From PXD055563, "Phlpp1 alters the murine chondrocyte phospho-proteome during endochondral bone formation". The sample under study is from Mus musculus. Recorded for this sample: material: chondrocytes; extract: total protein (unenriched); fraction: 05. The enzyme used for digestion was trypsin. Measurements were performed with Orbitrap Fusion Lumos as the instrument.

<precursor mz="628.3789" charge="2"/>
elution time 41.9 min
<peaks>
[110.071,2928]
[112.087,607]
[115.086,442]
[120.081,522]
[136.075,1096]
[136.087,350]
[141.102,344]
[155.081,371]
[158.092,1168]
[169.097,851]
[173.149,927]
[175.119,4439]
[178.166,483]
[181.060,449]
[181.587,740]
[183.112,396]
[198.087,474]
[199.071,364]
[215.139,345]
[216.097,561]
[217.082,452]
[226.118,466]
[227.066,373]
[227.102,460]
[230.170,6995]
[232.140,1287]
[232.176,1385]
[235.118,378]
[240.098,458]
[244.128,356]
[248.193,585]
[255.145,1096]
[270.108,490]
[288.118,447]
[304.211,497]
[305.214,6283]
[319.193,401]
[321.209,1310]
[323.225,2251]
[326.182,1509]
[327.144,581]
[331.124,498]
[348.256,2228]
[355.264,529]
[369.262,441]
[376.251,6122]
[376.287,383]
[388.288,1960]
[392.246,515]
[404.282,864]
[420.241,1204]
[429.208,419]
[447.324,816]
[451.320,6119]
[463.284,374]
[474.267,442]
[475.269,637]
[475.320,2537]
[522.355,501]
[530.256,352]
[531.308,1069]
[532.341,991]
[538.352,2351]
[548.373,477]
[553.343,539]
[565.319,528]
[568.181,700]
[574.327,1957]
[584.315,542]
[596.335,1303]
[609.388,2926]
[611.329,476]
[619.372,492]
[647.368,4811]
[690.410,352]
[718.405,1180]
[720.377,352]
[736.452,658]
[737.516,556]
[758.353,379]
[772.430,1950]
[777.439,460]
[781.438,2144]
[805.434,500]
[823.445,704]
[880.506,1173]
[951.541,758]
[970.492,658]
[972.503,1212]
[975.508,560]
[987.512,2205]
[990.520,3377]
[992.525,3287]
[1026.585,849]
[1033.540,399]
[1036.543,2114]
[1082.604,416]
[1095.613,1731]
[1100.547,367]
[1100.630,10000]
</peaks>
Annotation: y1 451.32, y2 538.35, y3 609.39, y5 781.44, y6 880.51, b1 376.25, b2 475.32, b3 532.34, b4 647.37, b5 718.41, b6 805.43, a1 348.26, a2 447.32, a5 690.41, a6 777.44, parent-H2O 2+ 619.37, int(GDAS) 331.12, intact tag 305.21
Best match: (+304.21)-AVGDASK(+304.21)
Match confidence: confident
Alternative assignments: none in contention
PTMs: a TMTpro tag on the N-terminus and a TMTpro tag on K7
Chemical formula: C42[13C]14H96N10[15N]4O17
Share of listed intensity explained: 32%
Bond coverage: 6 of 6
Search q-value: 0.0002
Source protein: Talin-1 (Tln1, P26039)
Neutral mass: 1254.743 Da
Residues whose order the peaks leave open: none